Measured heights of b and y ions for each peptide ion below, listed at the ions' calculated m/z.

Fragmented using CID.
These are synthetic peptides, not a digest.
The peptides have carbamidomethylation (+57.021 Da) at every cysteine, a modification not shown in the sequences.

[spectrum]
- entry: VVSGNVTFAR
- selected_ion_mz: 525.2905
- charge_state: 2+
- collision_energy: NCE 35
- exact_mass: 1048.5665
Ion m/z | height | Annotation
--- | --- | ---
175.119 | 8 | y(1)
199.144 | 169 | b(2)
246.156 | 24 | y(2)
286.176 | 22 | b(3)
297.174 | 1 | y(5)++
343.198 | 5 | b(4)
354.195 | 2 | y(6)++
393.224 | 55 | y(3)
426.222 | 87 | y(8)++
457.241 | 24 | b(5)
475.756 | 38 | y(9)++
494.272 | 178 | y(4)
556.309 | 67 | b(6)
593.341 | 48 | y(5)
657.357 | 21 | b(7)
707.383 | 35 | y(6)
764.405 | 69 | y(7)
804.425 | 9 | b(8)
851.437 | 999 | y(8)
875.462 | 14 | b(9)
950.505 | 14 | y(9)

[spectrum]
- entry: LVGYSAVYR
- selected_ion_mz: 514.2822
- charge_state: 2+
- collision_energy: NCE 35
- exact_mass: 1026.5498
Ion m/z | height | Annotation
--- | --- | ---
175.119 | 9 | y(1)
213.160 | 178 | b(2)
254.648 | 2 | y(4)++
270.181 | 26 | b(3)
298.164 | 1 | y(5)++
338.182 | 37 | y(2)
408.206 | 10 | y(7)++
433.245 | 59 | b(4)
437.251 | 39 | y(3)
457.740 | 30 | y(8)++
508.288 | 55 | y(4)
520.277 | 7 | b(5)
591.314 | 21 | b(6)
595.320 | 198 | y(5)
690.382 | 22 | b(7)
758.383 | 47 | y(6)
815.405 | 999 | y(7)
853.445 | 11 | b(8)
914.473 | 28 | y(8)

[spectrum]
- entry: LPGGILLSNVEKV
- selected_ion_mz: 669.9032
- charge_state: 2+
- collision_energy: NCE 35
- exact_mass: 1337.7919
Ion m/z | height | Annotation
--- | --- | ---
211.144 | 40 | b(2)
246.181 | 101 | y(2)
268.166 | 22 | b(3)
325.187 | 180 | b(4)
338.187 | 9 | y(6)++
375.224 | 74 | y(3)
438.271 | 254 | b(5)
451.271 | 17 | y(8)++
474.292 | 84 | y(4)
507.813 | 36 | y(9)++
536.324 | 41 | y(10)++
551.355 | 393 | b(6)
564.835 | 23 | y(11)++
588.335 | 236 | y(5)
611.364 | 768 | b(12)++
613.361 | 999 | y(12)++
664.439 | 8 | b(7)
675.367 | 81 | y(6)
751.471 | 60 | b(8)
788.451 | 297 | y(7)
865.514 | 89 | b(9)
901.535 | 409 | y(8)
964.583 | 207 | b(10)
1014.619 | 36 | y(9)
1071.641 | 40 | y(10)
1093.625 | 655 | b(11)
1128.662 | 259 | y(11)
1221.720 | 37 | b(12)
1225.715 | 51 | y(12)

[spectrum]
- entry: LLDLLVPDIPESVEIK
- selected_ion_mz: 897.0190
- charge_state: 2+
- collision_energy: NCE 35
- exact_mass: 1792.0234
Ion m/z | height | Annotation
--- | --- | ---
260.197 | 1 | y(2)
342.202 | 40 | b(3)
389.239 | 7 | y(3)
455.286 | 39 | b(4)
457.763 | 1 | y(8)++
488.308 | 1 | y(4)
568.370 | 82 | b(5)
575.340 | 3 | y(5)
613.337 | 2 | y(11)++
667.439 | 316 | b(6)
704.383 | 1 | y(6)
726.421 | 1 | y(13)++
764.492 | 3 | b(7)
783.935 | 1 | y(14)++
801.435 | 72 | y(7)
840.477 | 1 | y(15)++
879.519 | 4 | b(8)
914.519 | 14 | y(8)
992.603 | 41 | b(9)
1029.546 | 10 | y(9)
1089.655 | 1 | b(10)
1126.599 | 999 | y(10)
1218.698 | 2 | b(11)
1225.667 | 150 | y(11)
1305.730 | 1 | b(12)
1338.751 | 23 | y(12)
1404.798 | 10 | b(13)
1451.836 | 3 | y(13)
1533.841 | 4 | b(14)
1566.863 | 1 | y(14)
1646.925 | 4 | b(15)

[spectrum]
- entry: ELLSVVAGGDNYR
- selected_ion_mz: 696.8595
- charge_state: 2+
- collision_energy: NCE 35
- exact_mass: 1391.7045
Ion m/z | height | Annotation
--- | --- | ---
243.134 | 37 | b(2)
338.182 | 68 | y(2)
341.151 | 1 | y(6)++
356.218 | 35 | b(3)
376.670 | 1 | y(7)++
426.204 | 6 | y(8)++
443.250 | 20 | b(4)
452.225 | 58 | y(3)
475.738 | 3 | y(9)++
519.254 | 10 | y(10)++
542.318 | 106 | b(5)
567.252 | 80 | y(4)
575.796 | 76 | y(11)++
624.274 | 318 | y(5)
632.338 | 6 | y(12)++
641.387 | 155 | b(6)
681.295 | 999 | y(6)
712.424 | 102 | b(7)
752.332 | 694 | y(7)
769.445 | 83 | b(8)
826.467 | 29 | b(9)
851.401 | 748 | y(8)
941.494 | 28 | b(10)
950.469 | 122 | y(9)
1037.501 | 195 | y(10)
1055.537 | 30 | b(11)
1150.585 | 41 | y(11)
1218.600 | 27 | b(12)
1263.669 | 1 | y(12)

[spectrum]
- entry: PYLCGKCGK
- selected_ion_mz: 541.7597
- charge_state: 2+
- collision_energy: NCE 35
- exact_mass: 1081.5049
Ion m/z | height | Annotation
--- | --- | ---
204.134 | 110 | y(2)
261.123 | 407 | b(2)
275.144 | 167 | y(5)++
355.160 | 134 | y(6)++
360.181 | 99 | b(6)++
364.165 | 26 | y(3)
374.207 | 319 | b(3)
411.702 | 144 | y(7)++
440.196 | 999 | b(7)++
468.707 | 166 | b(8)++
492.260 | 132 | y(4)
493.233 | 56 | y(8)++
549.281 | 72 | y(5)
591.260 | 65 | b(5)
709.312 | 434 | y(6)
719.354 | 153 | b(6)
822.396 | 402 | y(7)
879.385 | 162 | b(7)
936.407 | 413 | b(8)
985.459 | 23 | y(8)

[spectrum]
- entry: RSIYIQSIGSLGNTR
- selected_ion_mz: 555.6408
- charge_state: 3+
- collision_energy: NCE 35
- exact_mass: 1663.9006
Ion m/z | height | Annotation
--- | --- | ---
175.119 | 6 | y(1)
179.116 | 5 | b(3)++
224.119 | 1 | y(4)++
244.140 | 11 | b(2)
276.167 | 31 | y(2)
317.190 | 27 | b(5)++
324.177 | 23 | y(6)++
352.688 | 47 | y(7)++
357.224 | 16 | b(3)
381.219 | 73 | b(6)++
390.210 | 126 | y(3)
409.230 | 40 | y(8)++
424.735 | 119 | b(7)++
447.231 | 999 | y(4)
452.746 | 46 | y(9)++
481.277 | 255 | b(8)++
509.788 | 255 | b(9)++
516.775 | 57 | y(10)++
520.288 | 621 | b(4)
553.304 | 2 | b(10)++
560.315 | 10 | y(5)
573.317 | 19 | y(11)++
609.846 | 586 | b(11)++
633.372 | 63 | b(5)
638.356 | 180 | b(12)++
647.347 | 117 | y(6)
654.849 | 21 | y(12)++
695.378 | 86 | b(13)++
704.369 | 532 | y(7)
711.391 | 59 | y(13)++
745.902 | 25 | b(14)++
761.430 | 83 | b(6)
817.453 | 36 | y(8)
848.462 | 86 | b(7)
904.485 | 28 | y(9)
961.547 | 37 | b(8)
1018.568 | 7 | b(9)
1032.543 | 1 | y(10)
1105.600 | 8 | b(10)
1218.684 | 1 | b(11)

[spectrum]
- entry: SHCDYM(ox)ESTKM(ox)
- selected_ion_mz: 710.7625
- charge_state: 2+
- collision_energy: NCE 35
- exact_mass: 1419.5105
Ion m/z | height | Annotation
--- | --- | ---
225.098 | 226 | b(2)
294.148 | 108 | y(2)
332.113 | 27 | b(5)++
385.129 | 149 | b(3)
395.196 | 99 | y(3)
461.188 | 132 | y(7)++
470.152 | 33 | b(7)++
482.228 | 471 | y(4)
500.156 | 225 | b(4)
598.717 | 15 | y(9)++
611.271 | 550 | y(5)
628.240 | 392 | b(10)++
663.219 | 746 | b(5)
667.247 | 574 | y(10)++
758.306 | 224 | y(6)
810.255 | 287 | b(6)
921.369 | 507 | y(7)
939.297 | 535 | b(7)
1026.329 | 111 | b(8)
1036.396 | 350 | y(8)
1127.377 | 683 | b(9)
1196.427 | 999 | y(9)
1255.472 | 245 | b(10)

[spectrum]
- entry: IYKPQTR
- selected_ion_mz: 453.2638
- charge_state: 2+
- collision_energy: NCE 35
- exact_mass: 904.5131
Ion m/z | height | Annotation
--- | --- | ---
175.119 | 63 | y(1)
251.143 | 17 | y(4)++
276.167 | 16 | y(2)
277.155 | 96 | b(2)
315.190 | 381 | y(5)++
315.684 | 84 | b(5)++
366.208 | 28 | b(6)++
396.722 | 468 | y(6)++
404.225 | 117 | y(3)
405.250 | 65 | b(3)
501.278 | 999 | y(4)
502.302 | 243 | b(4)
629.373 | 360 | y(5)
630.361 | 299 | b(5)
731.409 | 10 | b(6)
792.436 | 44 | y(6)